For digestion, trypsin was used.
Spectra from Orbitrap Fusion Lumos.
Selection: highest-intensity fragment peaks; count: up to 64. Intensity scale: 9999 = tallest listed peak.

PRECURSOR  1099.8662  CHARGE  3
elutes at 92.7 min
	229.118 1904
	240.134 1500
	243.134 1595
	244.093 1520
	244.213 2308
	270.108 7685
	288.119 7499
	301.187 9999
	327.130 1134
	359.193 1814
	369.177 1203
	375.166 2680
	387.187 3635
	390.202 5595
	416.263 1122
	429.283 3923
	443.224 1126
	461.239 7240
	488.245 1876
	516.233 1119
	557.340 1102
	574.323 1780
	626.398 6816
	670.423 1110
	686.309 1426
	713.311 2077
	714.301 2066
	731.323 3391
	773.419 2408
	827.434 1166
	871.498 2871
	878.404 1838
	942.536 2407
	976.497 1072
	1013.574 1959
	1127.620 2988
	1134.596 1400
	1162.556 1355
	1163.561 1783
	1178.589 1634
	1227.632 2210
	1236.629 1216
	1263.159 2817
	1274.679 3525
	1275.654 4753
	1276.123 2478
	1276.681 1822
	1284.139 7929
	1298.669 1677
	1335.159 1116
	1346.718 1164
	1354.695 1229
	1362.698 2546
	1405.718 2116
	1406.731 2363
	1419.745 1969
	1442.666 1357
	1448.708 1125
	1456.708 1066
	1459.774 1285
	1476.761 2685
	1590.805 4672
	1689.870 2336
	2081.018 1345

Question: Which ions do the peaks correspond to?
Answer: internal-EV at 229.118; internal-LE at 243.134; internal-EN at 244.093; b3-H2O at 270.108; b3 at 288.119; y3 at 301.187; a4 at 359.193; b4-H2O at 369.177; internal-PNY at 375.166; b4 at 387.187; y4 at 429.283; internal-SNLQ at 443.224; b5 at 516.233; y5 at 557.340; y6 at 670.423; b7-H2O at 713.311; b7-NH3 at 714.301; b7 at 731.323; y8 at 871.498; y9 at 942.536; y10 at 1013.574; y11 at 1127.620; y21(2+) at 1178.589; y12 at 1274.679; y23(2+) at 1284.139; y13 at 1405.718; y13 M+1 at 1406.731; y14 at 1476.761; y15 at 1590.805; y16 at 1689.870

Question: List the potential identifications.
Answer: ASEVENTPNYLENFVNAMFNAASNLQKPGK
Posterior probability: 99%
Close rivals: nothing close